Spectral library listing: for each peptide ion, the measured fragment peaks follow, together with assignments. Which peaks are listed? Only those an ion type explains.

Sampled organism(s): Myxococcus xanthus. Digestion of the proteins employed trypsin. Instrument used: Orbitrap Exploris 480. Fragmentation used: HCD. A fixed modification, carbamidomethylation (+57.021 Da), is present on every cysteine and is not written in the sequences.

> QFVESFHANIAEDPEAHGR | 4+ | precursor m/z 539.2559
258.12 (58) = b2-H2O
276.14 (80) = b2
298.14 (39) = int. PEA
316.11 (51) = int. AED
333.67 (999) = y6^2+
358.17 (66) = b3-NH3
369.20 (179) = y3
391.18 (104) = y7^2+
429.20 (84) = b7-H2O^2+
440.24 (360) = y4
446.69 (40) = y8-H2O^2+
464.72 (42) = b8-H2O^2+
472.89 (48) = y13^3+
473.22 (58) = y13^3+ isotope
491.22 (81) = y9^2+
521.74 (196) = b9-H2O^2+
534.75 (98) = precursor-H2O^4+
535.00 (142) = precursor-NH3^4+
550.93 (63) = y15^3+
569.28 (223) = y5
578.28 (102) = b10-H2O^2+
593.94 (47) = y16^3+
594.27 (58) = y16^3+ isotope
613.80 (69) = b11-H2O^2+
666.33 (473) = y6
678.33 (42) = b12-H2O^2+
735.84 (177) = b13-H2O^2+
781.36 (151) = y7
910.40 (102) = y8
981.44 (87) = y9
1043.46 (46) = b9-NH3
Confidence: firm, 99%

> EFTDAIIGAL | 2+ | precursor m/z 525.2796
259.11 (189) = b2-H2O
260.16 (348) = y3
277.12 (104) = b2
284.20 (68) = int. IIG
288.12 (402) = int. TDA
300.16 (177) = int. DAI
355.23 (79) = y4-H2O
360.16 (190) = b3-H2O
364.15 (84) = int. FTD
373.24 (231) = y4
401.20 (206) = int. TDAI
435.19 (228) = int. FTDA
475.18 (443) = b4-H2O
493.19 (154) = b4
536.23 (119) = a5
546.22 (999) = b5-H2O
564.23 (799) = b5
649.32 (210) = a6
659.30 (537) = b6-H2O
677.31 (976) = b6
772.39 (69) = b7-H2O
847.42 (196) = b8
Confidence: firm, 99%